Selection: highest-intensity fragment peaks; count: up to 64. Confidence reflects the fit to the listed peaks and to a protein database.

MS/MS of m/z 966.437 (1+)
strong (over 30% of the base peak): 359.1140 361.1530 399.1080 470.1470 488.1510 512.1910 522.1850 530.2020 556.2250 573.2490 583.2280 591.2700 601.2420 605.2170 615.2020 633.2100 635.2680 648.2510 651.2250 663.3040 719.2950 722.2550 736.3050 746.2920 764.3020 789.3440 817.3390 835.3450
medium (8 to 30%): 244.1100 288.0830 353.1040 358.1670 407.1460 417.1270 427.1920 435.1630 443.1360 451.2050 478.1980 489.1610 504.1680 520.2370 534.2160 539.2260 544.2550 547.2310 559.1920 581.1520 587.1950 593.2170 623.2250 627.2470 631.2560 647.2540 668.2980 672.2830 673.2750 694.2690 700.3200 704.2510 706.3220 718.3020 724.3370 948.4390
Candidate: IEDGDAYAL
P(correct): 99%
Elemental formula: C42H63N9O17; Explained intensity: 37%; Backbone bonds with an ion: 6 of 8; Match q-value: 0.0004; Organism: Homo sapiens; Precursor neutral mass: 965.430 Da; Residues whose order the peaks leave open: I1-E2, G4-D5
Fragment ions:
724.3370 y7
358.1670 b3
530.2020 b5
601.2420 b6
764.3020 b7
835.3450 b8
591.2700 y6-H2O
706.3220 y7-H2O
512.1910 b5-H2O
583.2280 b6-H2O
746.2920 b7-H2O
817.3390 b8-H2O
573.2490 a6
736.3050 a7
948.4390 parent-H2O
288.0830 internal-DGD
359.1140 internal-DGDA
417.1270 internal-EDGD

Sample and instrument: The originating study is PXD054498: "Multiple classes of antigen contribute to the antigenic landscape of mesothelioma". Sample: Homo sapiens. Conditions of this sample: material: pleural effusion cells; clinical group: epithelioid malignant pleural mesothelioma; extract: HLA class I peptides (W6/32 immunoprecipitation). The analysis was done without digesting the sample with a protease. Acquired on Bruker Daltonics timsTOF series.